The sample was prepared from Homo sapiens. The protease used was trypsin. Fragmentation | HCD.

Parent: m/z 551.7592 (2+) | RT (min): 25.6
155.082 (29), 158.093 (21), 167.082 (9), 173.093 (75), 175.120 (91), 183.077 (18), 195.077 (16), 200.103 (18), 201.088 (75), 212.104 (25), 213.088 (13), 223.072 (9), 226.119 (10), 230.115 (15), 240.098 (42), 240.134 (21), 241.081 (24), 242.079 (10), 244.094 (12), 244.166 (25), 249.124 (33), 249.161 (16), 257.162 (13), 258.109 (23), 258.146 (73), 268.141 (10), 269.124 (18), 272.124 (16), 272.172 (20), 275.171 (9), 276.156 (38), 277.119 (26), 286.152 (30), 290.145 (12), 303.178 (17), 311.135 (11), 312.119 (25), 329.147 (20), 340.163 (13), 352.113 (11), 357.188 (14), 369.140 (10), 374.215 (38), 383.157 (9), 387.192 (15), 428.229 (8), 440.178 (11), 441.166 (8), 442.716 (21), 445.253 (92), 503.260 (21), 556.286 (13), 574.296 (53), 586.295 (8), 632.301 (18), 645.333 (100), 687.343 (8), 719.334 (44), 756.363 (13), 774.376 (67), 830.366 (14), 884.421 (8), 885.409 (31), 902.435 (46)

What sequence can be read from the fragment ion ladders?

Precursor m/z 551.7592 at 2+ works out to 1101.504 Da neutral mass.

Reading from the C-terminal end, the y series starts at water plus a proton (19.018):
y1 175.120: +156.102 = R
y2 303.178: +128.058 = Q
y3 374.215: +71.037 = A
y4 445.253: +71.038 = A
y5 574.296: +129.043 = E
y6 645.333: +71.037 = A
y7 774.376: +129.043 = E
y8 902.435: +128.059 = Q
Between the last y ion and the whole peptide (MH+): 200.08 = possibly A + E

Beginning at a proton (1.007), read the b ions from the N-terminus:
b2 201.088: +200.081 = possibly A + E
b3 329.147: +128.059 = Q

The steps fix (200.081 Da)QEAEAAQR, where a mass stands for residues that they leave open.

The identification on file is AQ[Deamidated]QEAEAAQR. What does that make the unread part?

200.081: AQ[Deamidated], 200.080 by calculation
Calculated mass 1101.505 Da; observed 1101.504 Da.

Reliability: very strong, 99%
Peak labels: 175.120 y1 +R, 303.178 y2 +Q, 374.215 y3 +A, 445.253 y4 +A, 574.296 y5 +E, 645.333 y6 +A, 774.376 y7 +E, 902.435 y8 +Q, 201.088 b2 +AQ[Deamidated], 329.147 b3 +Q, 158.093 y1-NH3, 286.152 y2-NH3, 357.188 y3-NH3, 428.229 y4-NH3, 556.286 y5-H2O, 756.363 y7-H2O, 884.421 y8-H2O, 885.409 y8-NH3, 442.716 y8-H2O²⁺, 183.077 b2-H2O, 311.135 b3-H2O, 312.119 b3-NH3, 440.178 b4-H2O, 441.166 b4-NH3, 173.093 a2, 200.103 int. AQ, 230.115 int. Q[Deamidated]Q-CO, 258.109 int. Q[Deamidated]Q, 272.124 int. AEA